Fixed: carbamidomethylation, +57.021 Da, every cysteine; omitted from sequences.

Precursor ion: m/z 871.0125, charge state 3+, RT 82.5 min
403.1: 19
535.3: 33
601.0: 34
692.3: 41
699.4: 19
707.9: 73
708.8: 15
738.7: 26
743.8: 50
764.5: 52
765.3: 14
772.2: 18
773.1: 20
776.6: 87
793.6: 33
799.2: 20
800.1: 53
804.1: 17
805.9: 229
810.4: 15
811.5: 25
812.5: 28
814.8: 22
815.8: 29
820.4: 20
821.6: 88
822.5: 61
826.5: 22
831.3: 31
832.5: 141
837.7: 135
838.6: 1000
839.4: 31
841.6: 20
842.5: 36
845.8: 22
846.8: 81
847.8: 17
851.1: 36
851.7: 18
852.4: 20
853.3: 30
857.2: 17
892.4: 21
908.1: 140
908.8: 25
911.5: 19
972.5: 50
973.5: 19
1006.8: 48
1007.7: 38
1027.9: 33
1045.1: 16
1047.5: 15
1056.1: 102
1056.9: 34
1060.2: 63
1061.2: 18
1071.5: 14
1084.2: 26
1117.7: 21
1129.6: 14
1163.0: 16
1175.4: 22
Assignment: ADS[Phospho]FS[Phospho]EGDDLSQGHLAEPCFLR (confidence 90%)
Precursor error: +0.8 ppm
Intensity explained: 50%
Order taken from the database: A1-F4, G7-D9, S11-L15, P18-R22
Ion assignments:
- 692.3: y5
- 821.6: y6
- 892.4: y7
- 707.9: y12^2
- 764.5: y13^2
- 908.1: y16^2
- 972.5: y17^2
- 1056.1: y18^2
- 1084.2: b9
- 776.6: y20-98^3
- 811.5: b15-98^2
- 846.8: b16-98^2
- 838.6: p-98^3

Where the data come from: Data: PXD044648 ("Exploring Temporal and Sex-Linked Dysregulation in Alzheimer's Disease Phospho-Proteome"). Source organism: Mus musculus. Experimental condition: material: hippocampus; time: 9 months of age; extract: TiO2-enriched phosphopeptides. Digestion was done with trypsin. Spectra were acquired by CID fragmentation; the instrument was LTQ Orbitrap Elite. Fragment m/z values are accurate only to about 0.5.